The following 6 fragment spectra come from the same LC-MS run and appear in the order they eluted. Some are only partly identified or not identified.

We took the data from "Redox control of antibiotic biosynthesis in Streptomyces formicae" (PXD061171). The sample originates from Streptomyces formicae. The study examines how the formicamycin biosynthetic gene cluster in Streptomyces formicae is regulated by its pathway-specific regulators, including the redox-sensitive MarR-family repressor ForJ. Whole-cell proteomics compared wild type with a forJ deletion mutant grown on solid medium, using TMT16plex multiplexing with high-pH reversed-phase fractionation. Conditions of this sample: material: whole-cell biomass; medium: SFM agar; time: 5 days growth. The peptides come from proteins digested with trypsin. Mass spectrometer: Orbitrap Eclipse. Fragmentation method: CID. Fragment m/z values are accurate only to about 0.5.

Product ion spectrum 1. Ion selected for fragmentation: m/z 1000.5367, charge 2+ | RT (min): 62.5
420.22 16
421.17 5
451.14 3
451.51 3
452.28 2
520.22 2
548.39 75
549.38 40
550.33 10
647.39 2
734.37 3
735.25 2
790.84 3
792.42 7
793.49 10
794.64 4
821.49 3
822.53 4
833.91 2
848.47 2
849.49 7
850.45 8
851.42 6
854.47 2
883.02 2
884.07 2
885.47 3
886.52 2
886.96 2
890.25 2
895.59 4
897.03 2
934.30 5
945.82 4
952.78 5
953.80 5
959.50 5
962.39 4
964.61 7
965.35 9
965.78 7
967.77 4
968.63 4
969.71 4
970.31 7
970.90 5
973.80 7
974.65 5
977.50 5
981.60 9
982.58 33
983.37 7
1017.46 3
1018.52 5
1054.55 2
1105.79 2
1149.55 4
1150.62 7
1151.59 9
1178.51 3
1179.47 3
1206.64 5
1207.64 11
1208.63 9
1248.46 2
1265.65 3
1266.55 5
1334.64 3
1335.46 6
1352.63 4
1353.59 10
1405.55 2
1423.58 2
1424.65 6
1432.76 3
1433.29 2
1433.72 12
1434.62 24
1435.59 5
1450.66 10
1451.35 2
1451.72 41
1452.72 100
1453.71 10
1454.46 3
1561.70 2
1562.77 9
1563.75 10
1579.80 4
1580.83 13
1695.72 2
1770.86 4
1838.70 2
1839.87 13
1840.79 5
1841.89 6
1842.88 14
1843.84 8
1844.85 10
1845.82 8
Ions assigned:
548.39 → y2 +PK[TMTpro]
647.39 → y3 +V
734.37 → y4 +S
821.49 → y5 +S
981.60 → y6 +C[Carbamidomethyl]
1206.64 → y9 +GPA
1353.59 → y10 +F
1450.66 → y11 +P
1579.80 → y12 +Q[Deamidated]
420.22 → b1 +[TMTpro]-D
793.49 → b4 +Q[Deamidated]PF
850.45 → b5 +G
1018.52 → b7 +PA
1178.51 → b8 +C[Carbamidomethyl]
1265.65 → b9 +S
1352.63 → b10 +S
1451.72 → b11 +V
964.61 → y6-NH3
1432.76 → y11-H2O
1562.77 → y12-NH3
1334.64 → b10-H2O
1434.62 → b11-NH3
822.53 → a5
1150.62 → a8
1433.72 → b11-H2O or y11-NH3
421.17 → b1 iso1
794.64 → b4 iso1
1179.47 → b8 iso1
1435.59 → b11-NH3 iso1
1563.75 → y12-NH3 iso1
Interpretation: [TMTpro]-DQ[Deamidated]PFGPAC[Carbamidomethyl]SSVPK[TMTpro] isolated at M+1 (90%)
Elemental formula: C76[13C]14H141N17[15N]4O27S
Explained intensity: 38%
From protein: Putative lipoprotein (KY5_4392c, A0A291QC87)
Neutral mass: 1999.059 Da (M+1 peak)

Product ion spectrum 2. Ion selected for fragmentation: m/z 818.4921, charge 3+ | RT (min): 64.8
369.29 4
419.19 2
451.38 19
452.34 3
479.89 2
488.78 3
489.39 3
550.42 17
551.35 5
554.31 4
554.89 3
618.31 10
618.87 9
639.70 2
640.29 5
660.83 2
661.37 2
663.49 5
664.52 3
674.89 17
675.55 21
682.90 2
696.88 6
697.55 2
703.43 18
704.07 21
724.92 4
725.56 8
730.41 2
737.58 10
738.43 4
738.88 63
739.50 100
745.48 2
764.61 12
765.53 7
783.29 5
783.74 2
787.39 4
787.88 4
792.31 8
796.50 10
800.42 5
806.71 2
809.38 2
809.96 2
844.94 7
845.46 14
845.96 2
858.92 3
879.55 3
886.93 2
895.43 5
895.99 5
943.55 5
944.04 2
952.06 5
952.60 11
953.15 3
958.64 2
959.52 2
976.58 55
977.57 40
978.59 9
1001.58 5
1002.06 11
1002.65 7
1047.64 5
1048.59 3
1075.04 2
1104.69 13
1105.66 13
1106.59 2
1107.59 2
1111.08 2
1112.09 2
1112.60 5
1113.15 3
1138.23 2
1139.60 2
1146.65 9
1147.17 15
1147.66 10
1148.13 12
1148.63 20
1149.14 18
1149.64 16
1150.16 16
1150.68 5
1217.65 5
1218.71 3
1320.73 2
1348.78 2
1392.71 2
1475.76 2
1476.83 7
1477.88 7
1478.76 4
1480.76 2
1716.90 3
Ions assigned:
451.38 → y1 +K[TMTpro]
550.42 → y2 +V
663.49 → y3 +L
764.61 → y4 +T
879.55 → y5 +D
976.58 → y6 +P
1047.64 → y7 +A
1104.69 → y8 +G
809.96 → y13^2
737.58 → b1 +[TMTpro]-K[TMTpro]
369.29 → b1^2
618.31 → b6^2
1348.78 → b7 +L
674.89 → b7^2
703.43 → b8^2 +G
1476.83 → b9 +A
738.88 → b9^2
845.46 → b11^2 +PD
952.06 → b13^2 +TL
1002.06 → b14^2 +V
958.64 → y6-H2O
806.71 → a2
452.34 → y1 iso1
551.35 → y2 iso1
738.43 → b1 iso1
765.53 → y4 iso1
959.52 → y6-H2O iso1
977.57 → y6 iso1
1048.59 → y7 iso1
1477.88 → b9 iso1
Interpretation: [TMTpro]-K[TMTpro]PSGEQLGAPDTLVK[TMTpro] isolated at M+1 (99%)
Elemental formula: C91[13C]21H189N21[15N]6O32
Explained intensity: 43%
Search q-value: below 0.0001
From protein: Glucose/Sorbosone dehydrogenase domain-containing protein (KY5_5667c, A0A291QGX3)
Neutral mass: 2452.454 Da (M+1 peak)

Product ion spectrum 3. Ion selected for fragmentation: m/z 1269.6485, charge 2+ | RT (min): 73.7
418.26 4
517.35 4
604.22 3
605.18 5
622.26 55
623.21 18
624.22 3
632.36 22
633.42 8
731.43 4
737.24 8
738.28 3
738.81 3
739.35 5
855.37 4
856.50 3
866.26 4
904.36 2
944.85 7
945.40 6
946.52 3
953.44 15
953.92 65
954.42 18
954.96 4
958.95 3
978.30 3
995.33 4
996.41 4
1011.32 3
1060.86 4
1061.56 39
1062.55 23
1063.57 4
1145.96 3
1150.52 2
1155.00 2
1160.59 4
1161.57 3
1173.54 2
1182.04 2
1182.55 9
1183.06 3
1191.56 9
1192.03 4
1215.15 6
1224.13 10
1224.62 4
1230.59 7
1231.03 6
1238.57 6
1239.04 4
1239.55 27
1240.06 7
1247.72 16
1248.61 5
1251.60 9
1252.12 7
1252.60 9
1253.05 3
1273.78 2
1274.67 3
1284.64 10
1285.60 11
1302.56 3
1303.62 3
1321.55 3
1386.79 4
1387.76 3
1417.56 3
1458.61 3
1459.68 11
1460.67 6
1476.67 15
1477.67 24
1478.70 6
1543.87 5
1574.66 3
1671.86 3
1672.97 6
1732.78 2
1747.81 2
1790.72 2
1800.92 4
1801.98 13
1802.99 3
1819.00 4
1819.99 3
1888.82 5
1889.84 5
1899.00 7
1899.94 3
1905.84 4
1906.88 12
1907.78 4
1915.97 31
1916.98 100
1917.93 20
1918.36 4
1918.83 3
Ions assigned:
622.26 → y5
737.24 → y6 +D
866.26 → y7 +E
995.33 → y8 +E
1476.67 → y12
738.81 → y12^2
1905.84 → y16
953.92 → y16^2
418.26 → b1 +[TMTpro]-L
517.35 → b2 +V
632.36 → b3 +D
731.43 → b4 +V
946.52 → b6 +SQ
1061.56 → b7 +D
1160.59 → b8 +V
1273.78 → b9 +I
1386.79 → b10 +I
1671.86 → b12 +RE
1800.92 → b13 +E
1915.97 → b14 +D
1182.55 → b18^2
605.18 → y5-NH3
978.30 → y8-NH3
1458.61 → y12-H2O
1459.68 → y12-NH3
1574.66 → y13-NH3
1888.82 → y16-NH3
1899.00 → b14-NH3
623.21 → y5 iso1
633.42 → b3 iso1
738.28 → y6 iso1
1062.55 → b7 iso1
1161.57 → b8 iso1
1387.76 → b10 iso1
1460.67 → y12-NH3 iso1
1889.84 → y16-NH3 iso1
1899.94 → b14-NH3 iso1
Interpretation: [TMTpro]-LVDVSQDVIIREEDC[Carbamidomethyl]GTER isolated at M+1 (90%); else [TMTpro]-LVDVSQ[Deamidated]DVIIREEDC[Carbamidomethyl]GTER (10%)
Elemental formula: C99[13C]7H178N28[15N]2O39S
Explained intensity: 45%
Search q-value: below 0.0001
From protein: DNA-directed RNA polymerase subunit beta' (rpoC, A0A291QEE4)
Neutral mass: 2537.282 Da (M+1 peak)

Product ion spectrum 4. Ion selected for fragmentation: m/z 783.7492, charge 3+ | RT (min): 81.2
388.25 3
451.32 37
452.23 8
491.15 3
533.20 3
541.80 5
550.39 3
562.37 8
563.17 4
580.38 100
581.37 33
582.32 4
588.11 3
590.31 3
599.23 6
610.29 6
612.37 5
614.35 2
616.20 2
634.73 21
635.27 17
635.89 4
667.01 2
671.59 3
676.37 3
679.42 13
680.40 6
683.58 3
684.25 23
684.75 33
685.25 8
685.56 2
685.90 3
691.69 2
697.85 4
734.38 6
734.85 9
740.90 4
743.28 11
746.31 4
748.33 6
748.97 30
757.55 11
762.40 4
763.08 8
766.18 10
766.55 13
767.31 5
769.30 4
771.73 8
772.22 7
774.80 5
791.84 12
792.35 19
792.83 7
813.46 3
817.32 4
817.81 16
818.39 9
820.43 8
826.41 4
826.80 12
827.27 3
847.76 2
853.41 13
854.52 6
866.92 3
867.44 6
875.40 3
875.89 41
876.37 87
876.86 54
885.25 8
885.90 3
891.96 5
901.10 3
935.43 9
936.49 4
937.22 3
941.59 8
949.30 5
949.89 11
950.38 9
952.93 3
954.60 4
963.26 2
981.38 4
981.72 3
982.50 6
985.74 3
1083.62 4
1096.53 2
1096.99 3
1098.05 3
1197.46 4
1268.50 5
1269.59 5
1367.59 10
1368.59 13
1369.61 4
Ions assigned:
451.32 → y1 +K[TMTpro]
580.38 → y2 +E
679.42 → y3 +V
766.55 → y4 +S
853.41 → y5 +S
610.29 → b3 +[TMTpro]-SMS
820.43 → b5 +PI
935.43 → b6 +D
1197.46 → b8 +FD
1268.50 → b9 +A
634.73 → b9^2
1367.59 → b10 +V
684.75 → b10^2
791.84 → b12^2 +QS
949.89 → b15^2 +SVE
562.37 → y2-H2O
875.89 → b14-H2O^2
452.23 → y1 iso1
563.17 → y2-H2O iso1
581.37 → y2 iso1
680.40 → y3 iso1
854.52 → y5 iso1
936.49 → b6 iso1
1269.59 → b9 iso1
Interpretation: [TMTpro]-SMSPIDFDAVQSSVEK[TMTpro] isolated at M+1 (99%)
Elemental formula: C90[13C]14H168N20[15N]4O34S
Explained intensity: 41%
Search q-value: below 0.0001
From protein: Pyruvate dehydrogenase E1 component beta subunit (KY5_4134, A0A291QC07)
Neutral mass: 2348.226 Da (M+1 peak)

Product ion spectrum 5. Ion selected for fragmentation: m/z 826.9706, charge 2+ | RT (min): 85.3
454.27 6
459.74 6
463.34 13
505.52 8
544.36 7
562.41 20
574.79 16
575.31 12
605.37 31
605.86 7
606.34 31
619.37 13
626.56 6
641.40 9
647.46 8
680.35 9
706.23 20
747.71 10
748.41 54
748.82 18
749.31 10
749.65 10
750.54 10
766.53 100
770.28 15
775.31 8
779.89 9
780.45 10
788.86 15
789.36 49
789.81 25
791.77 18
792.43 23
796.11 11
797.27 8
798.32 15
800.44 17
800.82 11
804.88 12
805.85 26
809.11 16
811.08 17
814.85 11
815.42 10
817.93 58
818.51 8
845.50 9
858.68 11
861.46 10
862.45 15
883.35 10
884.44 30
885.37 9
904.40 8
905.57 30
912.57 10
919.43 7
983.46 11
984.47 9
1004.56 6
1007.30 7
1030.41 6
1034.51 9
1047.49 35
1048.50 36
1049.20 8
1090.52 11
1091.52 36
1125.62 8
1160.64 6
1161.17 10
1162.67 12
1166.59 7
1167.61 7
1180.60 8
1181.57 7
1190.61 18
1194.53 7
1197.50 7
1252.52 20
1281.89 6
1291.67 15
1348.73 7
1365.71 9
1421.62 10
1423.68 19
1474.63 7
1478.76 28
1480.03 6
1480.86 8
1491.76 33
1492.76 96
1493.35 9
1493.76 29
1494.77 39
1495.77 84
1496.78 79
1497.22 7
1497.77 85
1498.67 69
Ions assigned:
605.37 → y5
904.40 → y8 +LGE
1090.52 → y10 +GE
463.34 → b2 +[TMTpro]-GT
562.41 → b3 +V
619.37 → b4 +G
748.41 → b5 +E
861.46 → b6 +L
1047.49 → b8 +GE
1194.53 → b9 +F
544.36 → b3-H2O
1166.59 → a9
Interpretation: [TMTpro]-GTVGELGEFGLIR isolated at M+1 (55%); else none of these (45%)
Neutral mass: 1651.927 Da (M+1 peak)

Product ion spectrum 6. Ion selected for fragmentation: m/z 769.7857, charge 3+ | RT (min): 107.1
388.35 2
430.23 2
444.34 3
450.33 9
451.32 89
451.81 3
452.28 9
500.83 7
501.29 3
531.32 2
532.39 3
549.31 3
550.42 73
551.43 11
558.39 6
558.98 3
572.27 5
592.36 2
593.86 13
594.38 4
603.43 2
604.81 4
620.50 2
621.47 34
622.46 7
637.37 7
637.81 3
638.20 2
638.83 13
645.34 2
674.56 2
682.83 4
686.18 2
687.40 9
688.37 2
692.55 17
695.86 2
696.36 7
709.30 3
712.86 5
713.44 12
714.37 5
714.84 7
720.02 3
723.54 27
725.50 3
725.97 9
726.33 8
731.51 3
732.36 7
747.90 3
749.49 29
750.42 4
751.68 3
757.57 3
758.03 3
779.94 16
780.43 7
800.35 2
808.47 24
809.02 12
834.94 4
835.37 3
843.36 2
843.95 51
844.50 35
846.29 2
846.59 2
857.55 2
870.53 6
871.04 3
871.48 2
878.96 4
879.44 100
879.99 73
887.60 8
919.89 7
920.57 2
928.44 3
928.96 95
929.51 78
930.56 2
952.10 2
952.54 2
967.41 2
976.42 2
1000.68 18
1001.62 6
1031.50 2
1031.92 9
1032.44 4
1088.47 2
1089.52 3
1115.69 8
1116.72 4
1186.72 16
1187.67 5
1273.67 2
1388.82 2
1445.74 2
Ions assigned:
451.32 → y1 +K[TMTpro]
550.42 → y2 +V
621.47 → y3 +A
692.55 → y4 +A
749.49 → y5 +G
531.32 → b2 +[TMTpro]-LL
887.60 → b5 +NEL
1000.68 → b6 +L
1115.69 → b7 +D
1186.72 → b8 +A
593.86 → b8^2
1273.67 → b9 +S
637.37 → b9^2
1388.82 → b10 +N[Deamidated]
1445.74 → b11 +G
723.54 → b11^2
779.94 → b12^2 +L
808.47 → b13^2 +G
843.95 → b14^2 +A
879.44 → b15^2 +A
928.96 → b16^2 +V
532.39 → y2-H2O
603.43 → y3-H2O
731.51 → y5-H2O
551.43 → y2 iso1
622.46 → y3 iso1
750.42 → y5 iso1
1001.62 → b6 iso1
1116.72 → b7 iso1
1187.67 → b8 iso1
Interpretation: [TMTpro]-LLNELLDASN[Deamidated]GLGAAVK[TMTpro] (98%)
Elemental formula: C90[13C]14H177N21[15N]4O32
Explained intensity: 59%
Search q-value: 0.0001
From protein: Small ribosomal subunit protein uS7 (rpsG, A0A291QDM7)
Neutral mass: 2306.335 Da